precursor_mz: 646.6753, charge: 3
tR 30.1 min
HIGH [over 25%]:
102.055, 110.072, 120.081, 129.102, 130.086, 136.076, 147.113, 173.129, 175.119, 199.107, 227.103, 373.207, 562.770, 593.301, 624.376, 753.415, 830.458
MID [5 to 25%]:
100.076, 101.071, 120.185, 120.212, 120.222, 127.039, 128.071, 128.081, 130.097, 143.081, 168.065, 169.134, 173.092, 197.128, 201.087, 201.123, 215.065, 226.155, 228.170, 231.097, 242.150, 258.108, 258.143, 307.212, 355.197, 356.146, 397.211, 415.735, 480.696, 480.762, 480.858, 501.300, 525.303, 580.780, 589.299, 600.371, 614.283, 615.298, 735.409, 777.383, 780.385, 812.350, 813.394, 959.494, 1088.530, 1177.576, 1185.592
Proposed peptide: KPVAEVEPEETEVKPEK
Chance of being right: 99%
Chemical formula: C85H140N20O31 | Theoretical neutral mass: 1936.9993 Da | Mass error: +2.4 ppm | Intensity explained: 48% | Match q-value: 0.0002 | From protein: Something that sticks like glue, isoform A (snama, Q9XZ21) | Position in protein: 311-327 | Organism: Drosophila melanogaster | Neutral mass: 1937.004 Da | Order not shown by the fragments: K1-P2, V3-E5, T11-E12, P15-E16
Explained peaks:
- 102.055: immonium E
- 129.102: y1-H2O
- 130.086: y1-NH3
- 147.113: y1
- 226.155: b2
- 242.150: y4-H2O²⁺
- 258.143: y2-H2O
- 307.212: b3-H2O
- 355.197: y3-H2O
- 356.146: internal EPE
- 373.207: y3
- 415.735: y7²⁺
- 501.300: y4
- 525.303: b5
- 593.301: y10²⁺
- 600.371: y5
- 624.376: b6
- 735.409: b7-H2O
- 753.415: b7
- 830.458: y7
- 959.494: y8
- 1088.530: y9
- 1185.592: y10

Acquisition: The sample material stems from Drosophila melanogaster. The protease here was trypsin. MS instrument: Q Exactive | fragmentation: HCD.